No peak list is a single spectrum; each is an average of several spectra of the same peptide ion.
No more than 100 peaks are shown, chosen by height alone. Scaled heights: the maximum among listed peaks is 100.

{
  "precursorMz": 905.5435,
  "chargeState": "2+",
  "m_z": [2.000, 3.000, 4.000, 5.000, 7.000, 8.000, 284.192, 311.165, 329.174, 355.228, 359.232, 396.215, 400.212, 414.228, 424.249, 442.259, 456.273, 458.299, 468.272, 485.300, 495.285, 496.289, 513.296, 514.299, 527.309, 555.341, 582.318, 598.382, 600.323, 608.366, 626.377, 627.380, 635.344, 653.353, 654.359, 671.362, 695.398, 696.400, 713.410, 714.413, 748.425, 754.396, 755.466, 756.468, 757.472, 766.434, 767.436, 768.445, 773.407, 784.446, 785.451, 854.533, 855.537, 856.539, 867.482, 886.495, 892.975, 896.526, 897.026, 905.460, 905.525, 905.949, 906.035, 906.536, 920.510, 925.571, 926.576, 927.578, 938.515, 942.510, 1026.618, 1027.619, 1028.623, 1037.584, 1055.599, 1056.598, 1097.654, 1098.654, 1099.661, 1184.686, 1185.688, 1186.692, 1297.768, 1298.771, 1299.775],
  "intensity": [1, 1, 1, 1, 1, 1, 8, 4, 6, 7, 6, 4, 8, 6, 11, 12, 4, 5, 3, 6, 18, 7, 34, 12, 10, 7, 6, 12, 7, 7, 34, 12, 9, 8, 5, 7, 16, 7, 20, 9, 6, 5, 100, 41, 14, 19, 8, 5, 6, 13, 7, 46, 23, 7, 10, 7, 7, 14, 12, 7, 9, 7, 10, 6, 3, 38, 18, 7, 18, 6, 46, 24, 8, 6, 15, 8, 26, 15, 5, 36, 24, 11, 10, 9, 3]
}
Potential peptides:
- VAIASALSATAVPSLVLAR - secure, 99%
Backbone bonds with an ion: 12 of 18
Matched peaks: 284.192: b3; 355.228: b4; 359.232: y3; 424.249: b5-18; 442.259: b5; 458.299: y4; 485.300: a6; 495.285: b6-18; 496.289: b6-18 M+1; 513.296: b6; 514.299: b6 M+1; 598.382: a7; 608.366: b7-18; 626.377: b7; 627.380: b7 M+1; 695.398: b8-18; 696.400: b8-18 M+1; 713.410: b8; 714.413: b8 M+1; 755.466: y7; 756.468: y7 M+1; 757.472: y7 M+2; 766.434: b9-18; 767.436: b9-18 M+1; 768.445: b9-18 M+2; 784.446: b9; 785.451: b9 M+1; 854.533: y8; 855.537: y8 M+1; 856.539: y8 M+2; 867.482: b10-18; 896.526: p-18(2+); 897.026: p-18(2+) M+1; 905.525: p(2+); 906.035: p(2+) M+1; 906.536: p(2+) M+2; 925.571: y9; 926.576: y9 M+1; 927.578: y9 M+2; 938.515: b11-18; 1026.618: y10; 1027.619: y10 M+1; 1028.623: y10 M+2; 1037.584: b12-18; 1055.599: b12; 1056.598: b12 M+1; 1097.654: y11; 1098.654: y11 M+1; 1099.661: y11 M+2; 1184.686: y12; 1185.688: y12 M+1; 1186.692: y12 M+2; 1297.768: y13; 1298.771: y13 M+1; 1299.775: y13 M+2

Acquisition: Material from Zea mays was analysed. Fragmented using CID.